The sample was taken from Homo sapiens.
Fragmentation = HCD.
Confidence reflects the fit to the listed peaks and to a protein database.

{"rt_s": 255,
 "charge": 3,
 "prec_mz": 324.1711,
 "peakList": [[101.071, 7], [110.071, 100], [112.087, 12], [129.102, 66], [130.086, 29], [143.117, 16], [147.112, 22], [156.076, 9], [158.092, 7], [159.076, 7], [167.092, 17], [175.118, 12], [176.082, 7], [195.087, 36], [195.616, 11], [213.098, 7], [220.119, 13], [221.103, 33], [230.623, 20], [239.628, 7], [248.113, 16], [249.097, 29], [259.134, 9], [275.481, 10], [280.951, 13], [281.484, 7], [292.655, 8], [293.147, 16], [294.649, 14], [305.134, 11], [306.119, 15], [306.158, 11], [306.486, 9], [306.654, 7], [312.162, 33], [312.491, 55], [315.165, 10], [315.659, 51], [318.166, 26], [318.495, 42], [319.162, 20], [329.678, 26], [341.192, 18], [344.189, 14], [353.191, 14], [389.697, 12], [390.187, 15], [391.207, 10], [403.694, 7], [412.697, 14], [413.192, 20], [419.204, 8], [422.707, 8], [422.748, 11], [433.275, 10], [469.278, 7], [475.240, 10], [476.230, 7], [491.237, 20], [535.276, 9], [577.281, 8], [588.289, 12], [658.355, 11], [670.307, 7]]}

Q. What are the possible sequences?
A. QHGLGHGHK [98%]

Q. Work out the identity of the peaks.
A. 147.112 y1; 341.192 y3; 239.628 y4++; 535.276 y5; 353.191 y7++; 281.484 y8+++; 315.659 b6++; 412.697 b8++; 129.102 y1-H2O; 130.086 y1-NH3; 248.113 b2-H2O; 249.097 b2-NH3; 305.134 b3-H2O; 306.119 b3-NH3; 419.204 b4-NH3; 475.240 b5-H2O; 306.654 b6-H2O++; 670.307 b7-NH3; 403.694 b8-H2O++; 101.071 a1; 318.166 parent-H2O+++; 318.495 parent-NH3+++; 167.092 internal HG-CO; 195.087 internal HG; 110.071 immonium H